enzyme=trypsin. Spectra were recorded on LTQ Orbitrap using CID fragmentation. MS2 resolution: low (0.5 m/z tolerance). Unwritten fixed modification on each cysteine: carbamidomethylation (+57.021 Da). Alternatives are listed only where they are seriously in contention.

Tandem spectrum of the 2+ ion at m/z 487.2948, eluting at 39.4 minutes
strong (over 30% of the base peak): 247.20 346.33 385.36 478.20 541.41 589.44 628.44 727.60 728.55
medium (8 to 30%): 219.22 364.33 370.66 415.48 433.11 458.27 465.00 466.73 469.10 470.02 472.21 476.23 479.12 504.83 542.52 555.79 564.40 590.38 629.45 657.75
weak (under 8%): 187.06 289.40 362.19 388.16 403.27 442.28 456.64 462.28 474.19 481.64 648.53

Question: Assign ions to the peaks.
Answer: {"y3": 385.36, "y5": 541.41, "y6": 628.44, "y7": 727.60, "y7²⁺": 364.33, "b2": 247.20, "b3": 346.33, "b6": 589.44, "a2": 219.22, "a5": 462.28, "precursor-H2O²⁺": 478.20, "y5+i": 542.52, "b6+i": 590.38, "y6+i": 629.45, "y7+i": 728.55}

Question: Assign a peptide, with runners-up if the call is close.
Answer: VFVSGVPIR
Probability correct: 98%

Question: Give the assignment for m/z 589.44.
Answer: Assignment for m/z 589.44: b6, i.e. the first 6 residues (VFVSGV), charge 1+.